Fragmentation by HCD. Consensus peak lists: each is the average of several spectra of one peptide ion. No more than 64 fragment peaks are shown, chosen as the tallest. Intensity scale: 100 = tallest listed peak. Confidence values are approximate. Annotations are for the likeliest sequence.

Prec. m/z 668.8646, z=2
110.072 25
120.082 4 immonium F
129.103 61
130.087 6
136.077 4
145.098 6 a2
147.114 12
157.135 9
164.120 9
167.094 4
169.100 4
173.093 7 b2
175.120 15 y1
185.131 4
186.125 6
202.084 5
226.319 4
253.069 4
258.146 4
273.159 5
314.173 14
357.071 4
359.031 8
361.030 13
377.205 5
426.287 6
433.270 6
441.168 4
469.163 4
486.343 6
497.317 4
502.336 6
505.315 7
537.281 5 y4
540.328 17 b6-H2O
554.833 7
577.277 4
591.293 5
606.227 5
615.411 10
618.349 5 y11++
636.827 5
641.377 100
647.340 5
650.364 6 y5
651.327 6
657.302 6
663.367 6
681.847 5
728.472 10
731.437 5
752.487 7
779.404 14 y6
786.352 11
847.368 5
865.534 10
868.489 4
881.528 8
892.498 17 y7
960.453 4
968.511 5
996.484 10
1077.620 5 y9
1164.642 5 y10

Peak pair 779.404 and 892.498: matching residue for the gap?
The residue matching the gap of 113.094 is leucine or isoleucine (L/I), residue mass 113.084.

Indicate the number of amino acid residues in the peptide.
Length: 12 residues.

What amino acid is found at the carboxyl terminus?
Arginine [R].

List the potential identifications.
TASGKIEIFSQR
Confidence: 0.99
Other contenders: -